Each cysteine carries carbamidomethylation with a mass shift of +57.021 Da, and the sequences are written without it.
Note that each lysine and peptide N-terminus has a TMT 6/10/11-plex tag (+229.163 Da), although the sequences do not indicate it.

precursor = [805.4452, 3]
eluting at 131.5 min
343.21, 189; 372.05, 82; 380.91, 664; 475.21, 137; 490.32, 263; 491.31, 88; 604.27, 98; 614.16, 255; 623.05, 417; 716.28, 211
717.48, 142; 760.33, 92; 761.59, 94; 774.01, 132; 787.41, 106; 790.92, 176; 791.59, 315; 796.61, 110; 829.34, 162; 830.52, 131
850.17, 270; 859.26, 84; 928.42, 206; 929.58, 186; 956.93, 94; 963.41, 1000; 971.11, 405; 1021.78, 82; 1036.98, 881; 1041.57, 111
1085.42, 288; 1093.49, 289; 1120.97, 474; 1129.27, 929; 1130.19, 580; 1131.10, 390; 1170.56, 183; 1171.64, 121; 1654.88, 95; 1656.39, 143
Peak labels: b1 343.21, y6^2 380.91, y4 475.21, b2 or y12-H2O^3 490.32, y5 604.27, y10-NH3^2 or y10-H2O^2 614.16, y10^2 623.05, b4 716.28, y6 760.33, b11-H2O^2 761.59, b5 829.34, y14^2 850.17, b6 928.42, y16^2 963.41, y17^2 1036.98, b7 1041.57, b16^2 1085.42, b17^2 1120.97, b8 1170.56, b8 isotope 1171.64, b12 1654.88
Possible peptides:
  LFPELVLEQQLDRETQAR, probability 99%
PTMs: only the fixed ones; Chemical formula: C104[13C]4H177N28[15N]O33; Theoretical neutral mass: 2413.3168 Da; Error: -1.3 ppm; Bonds covered: 12 of 17; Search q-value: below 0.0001; From protein: Protocadherin gamma-C5 (Pcdhgc5, Q91XW9); Organism: Mus musculus; Measured neutral mass: 2413.314 Da

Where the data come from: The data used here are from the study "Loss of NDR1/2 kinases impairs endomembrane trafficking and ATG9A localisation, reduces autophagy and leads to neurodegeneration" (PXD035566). Biological source: Mus musculus. The sample: strain: C57BL/6J background; material: hippocampus; time: postnatal day 20; extract: total proteome (phospho-enrichment flow-through), high-pH reversed-phase fraction; tmt mix: 5 control and 5 Ndr1/2 double knockout hippocampi; fraction: high-pH fraction 4. Digestion was done with trypsin. The fragmentation method was CID, and the measurements were made on Orbitrap Eclipse. Expect fragment mass errors of up to 0.5 m/z.